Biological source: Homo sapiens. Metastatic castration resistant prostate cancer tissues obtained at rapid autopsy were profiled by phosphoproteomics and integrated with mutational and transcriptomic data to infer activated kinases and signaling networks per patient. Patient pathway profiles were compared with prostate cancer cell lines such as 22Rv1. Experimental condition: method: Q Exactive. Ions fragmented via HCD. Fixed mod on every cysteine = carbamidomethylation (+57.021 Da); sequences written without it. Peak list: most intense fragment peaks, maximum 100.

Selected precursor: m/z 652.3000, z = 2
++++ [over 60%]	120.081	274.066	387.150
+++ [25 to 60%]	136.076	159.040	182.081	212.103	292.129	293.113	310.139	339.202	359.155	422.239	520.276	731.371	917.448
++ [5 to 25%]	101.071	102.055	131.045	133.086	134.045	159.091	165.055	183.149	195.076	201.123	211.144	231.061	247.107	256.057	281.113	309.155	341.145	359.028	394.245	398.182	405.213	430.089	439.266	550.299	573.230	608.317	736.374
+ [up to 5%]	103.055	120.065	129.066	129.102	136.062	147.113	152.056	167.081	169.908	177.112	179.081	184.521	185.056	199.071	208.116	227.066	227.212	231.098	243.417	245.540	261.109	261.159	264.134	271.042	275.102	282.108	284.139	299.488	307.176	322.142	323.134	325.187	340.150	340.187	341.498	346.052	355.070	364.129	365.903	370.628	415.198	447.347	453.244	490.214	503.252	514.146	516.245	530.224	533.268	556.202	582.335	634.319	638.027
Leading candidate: [Carbamyl]-DDIWPNPLQY
Conf.: 95%
Chemical formula: C60H82N14O19
Monoisotopic mass: 1302.5881 Da
Cleavages seen: 8 of 9
Residues the ladder does not order: P7-L8
Fragment ions:
| m/z | ion |
|---|---|
| 182.081 | y(1) |
| 310.139 | y(2) |
| 520.276 | y(4) |
| 634.319 | y(5) |
| 731.371 | y(6) |
| 917.448 | y(7) |
| 159.040 | b(1) |
| 274.066 | b(2) |
| 387.150 | b(3) |
| 573.230 | b(4) |
| 292.129 | y(2)-18 |
| 293.113 | y(2)-17 |
| 405.213 | y(3)-18 |
| 503.252 | y(4)-17 |
| 256.057 | b(2)-18 |
| 131.045 | a(1) |
| 359.155 | a(3) |
| 183.149 | internal PL-28 |
| 211.144 | internal PL |
| 212.103 | internal PN |
| 284.139 | internal WP |
| 309.155 | internal PNP |
| 325.187 | internal NPL |
| 339.202 | internal PLQ |
| 398.182 | internal WPN |
| 415.198 | internal DIW |
| 422.239 | internal PNPL |
| 453.244 | internal NPLQ |
| 550.299 | internal PNPLQ |
| 101.071 | imm(Q) |
| 136.076 | imm(Y) |
| 159.091 | imm(W) |